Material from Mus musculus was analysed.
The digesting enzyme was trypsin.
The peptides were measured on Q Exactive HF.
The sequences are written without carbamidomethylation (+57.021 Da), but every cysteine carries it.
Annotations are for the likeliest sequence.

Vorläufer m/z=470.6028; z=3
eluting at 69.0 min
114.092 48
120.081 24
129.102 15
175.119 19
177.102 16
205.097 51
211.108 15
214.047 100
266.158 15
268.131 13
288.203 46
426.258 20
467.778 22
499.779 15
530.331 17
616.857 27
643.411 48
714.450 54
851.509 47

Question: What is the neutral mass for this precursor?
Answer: 1408.787 Da, calculated as (m/z − 1.00728) × 3.

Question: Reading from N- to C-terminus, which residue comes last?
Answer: Arginine (R).

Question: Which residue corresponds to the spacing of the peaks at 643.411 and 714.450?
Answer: The residue matching the gap of 71.039 is alanine (A), residue mass 71.037.

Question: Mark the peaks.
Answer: 175.119 [y1 +R]; 288.203 [y2 +L]; 530.331 [y4 +IE]; 643.411 [y5 +L]; 714.450 [y6 +A]; 851.509 [y7 +H]; 426.258 [y7²⁺]; 499.779 [y8²⁺ +M(ox)]; 467.778 [y8-CH4SO²⁺]; 211.108 [b2-NH3]

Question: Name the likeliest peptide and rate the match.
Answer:
1. INALM(ox)HALIELR 99%

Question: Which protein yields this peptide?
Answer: Helicase-like transcription factor (Hltf, Q6PCN7), residues 829 to 840.

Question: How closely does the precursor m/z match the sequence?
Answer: Error in ppm: +0.4 (calculated m/z 470.6026).

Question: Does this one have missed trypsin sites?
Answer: None were missed.